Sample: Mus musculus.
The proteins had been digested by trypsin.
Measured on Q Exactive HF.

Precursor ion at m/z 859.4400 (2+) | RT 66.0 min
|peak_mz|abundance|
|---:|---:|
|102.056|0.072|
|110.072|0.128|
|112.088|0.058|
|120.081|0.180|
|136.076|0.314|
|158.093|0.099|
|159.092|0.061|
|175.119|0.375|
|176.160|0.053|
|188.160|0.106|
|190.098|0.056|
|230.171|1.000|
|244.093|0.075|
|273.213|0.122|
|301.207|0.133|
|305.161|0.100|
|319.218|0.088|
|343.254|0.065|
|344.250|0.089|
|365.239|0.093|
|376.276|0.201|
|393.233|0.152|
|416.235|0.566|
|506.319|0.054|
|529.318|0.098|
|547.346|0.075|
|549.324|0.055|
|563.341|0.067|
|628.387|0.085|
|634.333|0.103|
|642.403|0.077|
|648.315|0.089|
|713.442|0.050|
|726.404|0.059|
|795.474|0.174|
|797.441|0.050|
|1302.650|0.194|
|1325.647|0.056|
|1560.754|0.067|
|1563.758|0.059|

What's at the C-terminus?
Residue: arginine (R).

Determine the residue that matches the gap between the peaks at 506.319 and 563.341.
Gap of 57.022 observed, consistent with residue mass 57.021 for glycine (G).

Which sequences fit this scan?
(tmt)-YLGYANEVGEAFR
Probability correct: 0.90
Next best: nothing close

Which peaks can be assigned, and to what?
[(102.056, "imm(E)"), (112.088, "imm(R-NH3)"), (120.081, "imm(F)"), (136.076, "imm(Y)"), (158.093, "y1-NH3"), (175.119, "y1"), (230.171, "whole tag"), (305.161, "y2-NH3"), (365.239, "a1"), (393.233, "b1"), (506.319, "b2"), (563.341, "b3"), (726.404, "b4"), (797.441, "b5")]

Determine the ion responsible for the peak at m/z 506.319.
The m/z 506.319 peak is b2, meaning the first 2 residues (YL), charge 1+.

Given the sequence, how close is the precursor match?
With a calculated m/z of 859.4410, the error comes to -1.2 ppm.

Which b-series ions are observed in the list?
b1, b2, b3, b4 and b5.